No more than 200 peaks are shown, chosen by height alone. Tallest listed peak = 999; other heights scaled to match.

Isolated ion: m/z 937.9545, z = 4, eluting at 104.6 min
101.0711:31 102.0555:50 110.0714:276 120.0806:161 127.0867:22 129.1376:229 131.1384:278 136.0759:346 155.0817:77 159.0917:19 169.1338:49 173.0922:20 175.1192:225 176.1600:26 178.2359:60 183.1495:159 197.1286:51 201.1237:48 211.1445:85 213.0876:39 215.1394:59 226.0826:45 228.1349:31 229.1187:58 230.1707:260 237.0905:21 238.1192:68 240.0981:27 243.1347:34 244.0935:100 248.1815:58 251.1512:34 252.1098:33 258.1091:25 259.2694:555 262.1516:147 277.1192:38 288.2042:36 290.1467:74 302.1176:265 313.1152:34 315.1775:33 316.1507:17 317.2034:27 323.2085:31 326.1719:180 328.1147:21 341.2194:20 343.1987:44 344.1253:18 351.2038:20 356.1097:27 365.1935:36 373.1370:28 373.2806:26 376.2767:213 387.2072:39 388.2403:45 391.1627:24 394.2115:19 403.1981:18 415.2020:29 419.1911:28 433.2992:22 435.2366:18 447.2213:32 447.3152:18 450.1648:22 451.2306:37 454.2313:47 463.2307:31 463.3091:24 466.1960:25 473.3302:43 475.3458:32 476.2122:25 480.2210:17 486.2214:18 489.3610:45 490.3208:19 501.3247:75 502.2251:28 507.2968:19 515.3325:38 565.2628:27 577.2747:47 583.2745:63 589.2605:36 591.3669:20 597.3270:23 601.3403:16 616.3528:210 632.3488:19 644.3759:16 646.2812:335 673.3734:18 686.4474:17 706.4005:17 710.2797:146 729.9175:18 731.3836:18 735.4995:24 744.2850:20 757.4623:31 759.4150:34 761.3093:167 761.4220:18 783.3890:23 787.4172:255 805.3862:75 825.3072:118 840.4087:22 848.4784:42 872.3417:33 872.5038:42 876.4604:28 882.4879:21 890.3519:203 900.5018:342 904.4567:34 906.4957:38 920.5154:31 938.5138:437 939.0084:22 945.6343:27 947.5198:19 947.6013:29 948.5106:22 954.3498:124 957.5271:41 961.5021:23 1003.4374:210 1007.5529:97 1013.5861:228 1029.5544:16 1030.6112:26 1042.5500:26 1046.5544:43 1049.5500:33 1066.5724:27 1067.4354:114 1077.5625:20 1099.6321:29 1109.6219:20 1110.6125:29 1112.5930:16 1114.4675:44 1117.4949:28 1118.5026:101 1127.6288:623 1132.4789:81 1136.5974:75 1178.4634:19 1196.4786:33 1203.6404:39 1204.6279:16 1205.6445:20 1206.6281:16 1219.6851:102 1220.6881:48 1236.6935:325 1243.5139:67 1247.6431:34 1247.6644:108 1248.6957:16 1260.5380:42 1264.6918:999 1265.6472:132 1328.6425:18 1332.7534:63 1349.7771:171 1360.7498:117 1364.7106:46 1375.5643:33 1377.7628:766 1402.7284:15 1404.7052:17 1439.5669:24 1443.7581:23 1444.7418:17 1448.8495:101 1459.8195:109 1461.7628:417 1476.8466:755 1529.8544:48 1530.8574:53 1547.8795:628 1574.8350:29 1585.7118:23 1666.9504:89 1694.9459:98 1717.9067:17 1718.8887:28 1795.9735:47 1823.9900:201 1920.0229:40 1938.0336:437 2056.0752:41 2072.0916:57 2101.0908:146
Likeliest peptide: [TMT6plex]-SALDGNLLNHLVAFENYPLDQELENGSM[Oxidation]EDR
Conf.: confident
Next best: none
Intensity explained: 61%; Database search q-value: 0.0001; Protein's organism: Bacillus subtilis
Peaks accounted for: imm(Q) 101.0711 | imm(E) 102.0555 | imm(H) 110.0714 | imm(F) 120.0806 | reporter 129.1376 | reporter 131.1384 | imm(Y) 136.0759 | y1 175.1192 | int(PL-CO) 183.1495 | int(LD-CO) 201.1237 | int(PL) 211.1445 | int(EL-CO) 215.1394 | int(EN-H2O) 226.0826 | int(NL) 228.1349 | int(LD) 229.1187 | tag ion 230.1707 | int(QE-H2O) 240.0981 | int(EL) 243.1347 | int(EN) 244.0935 | int(HL) 251.1512 | int(NH) 252.1098 | int(QE) 258.1091 | int(FE) 277.1192 | y2 290.1467 | b1 317.2034 | int(PLD) 326.1719 | int(NLL) 341.2194 | int(LNH) 365.1935 | int(DQE) 373.1370 | b2 388.2403 | int(FEN) 391.1627 | y3 419.1911 | int(PLDQ) 454.2313 | a3 473.3302 | int(LDQE) 486.2214 | b3 501.3247 | y4-CH4SO 502.2251 | int(PLDQE) 583.2745 | y5-CH4SO 589.2605 | b4 616.3528 | y6-CH4SO 646.2812 | b5 673.3734 | y6 710.2797 | b12-H2O++ 729.9175 | b6 787.4172 | a7 872.5038 | b7-H2O 882.4879 | b7 900.5018 | b8 1013.5861 | a9 1099.6321 | b9-H2O 1109.6219 | b9-NH3 1110.6125 | b9 1127.6288 | y10-NH3 1178.4634 | b20-H2O++ 1204.6279 | a10 1236.6935 | b10-NH3 1247.6644 | b10 1264.6918 | a11 1349.7771 | b11-NH3 1360.7498 | b11 1377.7628 | a12 1448.8495 | b12-NH3 1459.8195 | b12 1476.8466 | b13-H2O 1529.8544 | b13-NH3 1530.8574 | b13 1547.8795 | a14 1666.9504 | b14 1694.9459 | b15 1823.9900 | b16-H2O 1920.0229 | b16 1938.0336 | b17 2101.0908

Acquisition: The sample under study is from Bacillus subtilis PY79. Sample conditions: strain: PY79; material: mature spores; extract: high pH reversed-phase peptide fraction; fraction: 3. The protease here was trypsin. Recorded on Orbitrap Fusion.